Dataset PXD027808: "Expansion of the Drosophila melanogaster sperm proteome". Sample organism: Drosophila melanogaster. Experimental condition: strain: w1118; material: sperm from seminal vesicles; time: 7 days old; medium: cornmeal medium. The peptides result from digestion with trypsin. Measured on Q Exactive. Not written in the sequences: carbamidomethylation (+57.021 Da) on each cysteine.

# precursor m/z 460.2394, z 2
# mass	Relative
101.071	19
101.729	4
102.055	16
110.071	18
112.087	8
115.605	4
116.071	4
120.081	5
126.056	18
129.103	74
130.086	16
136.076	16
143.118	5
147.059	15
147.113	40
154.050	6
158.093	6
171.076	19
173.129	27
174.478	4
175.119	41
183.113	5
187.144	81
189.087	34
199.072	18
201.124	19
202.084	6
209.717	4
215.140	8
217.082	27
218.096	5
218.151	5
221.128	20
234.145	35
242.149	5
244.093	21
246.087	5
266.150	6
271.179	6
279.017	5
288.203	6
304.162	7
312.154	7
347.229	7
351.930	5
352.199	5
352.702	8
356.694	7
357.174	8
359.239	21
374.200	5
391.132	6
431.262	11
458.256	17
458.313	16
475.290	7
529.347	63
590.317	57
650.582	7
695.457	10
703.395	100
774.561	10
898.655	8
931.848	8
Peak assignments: {"Imm-Q": 101.071, "a1": 102.055, "y1-H2O": 129.103, "y1-NH3": 130.086, "y1": 147.113, "a2": 189.087, "b2-H2O": 199.072, "b2": 217.082, "y2": 234.145, "b3-H2O": 312.154, "y3": 347.229, "y6^2+": 352.199, "internal-IDQ": 357.174, "y4-NH3": 458.256, "y4": 475.290, "y5": 590.317, "y6": 703.395}
Peptide candidates:
* ESIDQISK	99%
Mods: none; Bonds covered: 6 of 7; Residues the ladder does not order: E1-S2